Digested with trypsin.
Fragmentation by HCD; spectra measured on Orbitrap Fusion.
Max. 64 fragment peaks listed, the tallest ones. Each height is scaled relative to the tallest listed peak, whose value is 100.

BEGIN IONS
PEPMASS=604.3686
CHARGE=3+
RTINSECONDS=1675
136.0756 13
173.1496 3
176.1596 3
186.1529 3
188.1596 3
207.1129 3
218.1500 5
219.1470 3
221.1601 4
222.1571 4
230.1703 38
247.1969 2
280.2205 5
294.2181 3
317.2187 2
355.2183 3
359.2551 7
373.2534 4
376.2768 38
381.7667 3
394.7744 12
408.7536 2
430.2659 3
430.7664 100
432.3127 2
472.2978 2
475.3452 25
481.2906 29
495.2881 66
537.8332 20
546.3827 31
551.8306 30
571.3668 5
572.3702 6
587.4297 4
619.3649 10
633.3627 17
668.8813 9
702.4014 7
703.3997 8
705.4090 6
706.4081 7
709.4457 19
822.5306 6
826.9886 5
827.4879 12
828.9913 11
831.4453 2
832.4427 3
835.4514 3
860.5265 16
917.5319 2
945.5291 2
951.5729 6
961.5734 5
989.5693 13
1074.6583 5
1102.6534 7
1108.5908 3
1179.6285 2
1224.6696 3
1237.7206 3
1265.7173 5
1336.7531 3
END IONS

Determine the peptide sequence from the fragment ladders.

Since the precursor at m/z 604.3686 has charge 3+, its neutral mass is 1810.084 Da.

From a start of water plus a proton (19.018), the y ions read from the C-terminal end:
y1 376.2768: +357.2590 = K(+229.16)
y2 475.3452: +99.0684 = V
y3 546.3827: +71.0375 = A
y4 709.4457: +163.0630 = Y
y5 822.5306: +113.0849 = L/I
y6 951.5729: +129.0423 = E
y ion 1224.6696: +273.0967 = possibly C(+57.02) + L/I, or S + W
Interval from the last y ion to the full peptide (MH+): 586.42 = K(+229.16) with the terminal +229.16

Stepping through the b ions from the N-terminus, beginning from a proton (1.007):
b1 587.4297: +586.4224 = K(+229.16) with the terminal +229.16
b ion 860.5265: +273.0968 = possibly C(+57.02) + L/I, or S + W
b ion 989.5693: +129.0428 = E
b ion 1102.6534: +113.0841 = L/I
b ion 1265.7173: +163.0639 = Y
b ion 1336.7531: +71.0358 = A
Delta mass, final b ion to full peptide (MH+ minus water): 456.33 = possibly K(+229.16) + V

Putting the steps together: [+229.1629]-K[+229.1629](273.0968 Da)ELYAVK[+229.1629]. This is not a full sequence. L stands for leucine or isoleucine, which have the same mass.

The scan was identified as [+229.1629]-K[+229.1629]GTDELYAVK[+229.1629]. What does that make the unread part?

Gap 273.0968 -> GTD (273.096)
Total: 1810.081 Da calculated, 1810.084 Da from the precursor.

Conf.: 99%
Ion assignments:
y1: 376.2768
y2: 475.3452
y3: 546.3827
y4: 709.4457
y5: 822.5306
y6: 951.5729
y9: 1224.6696
b1: 587.4297
b1(2+): 294.2181
b3(2+): 373.2534
b4: 860.5265
b4(2+): 430.7664
b5: 989.5693
b5(2+): 495.2881
b6: 1102.6534
b6(2+): 551.8306
b7: 1265.7173
b7(2+): 633.3627
b8: 1336.7531
b8(2+): 668.8813
a5: 961.5734
a6: 1074.6583
a7: 1237.7206
imm(Y): 136.0756
tag ion: 230.1703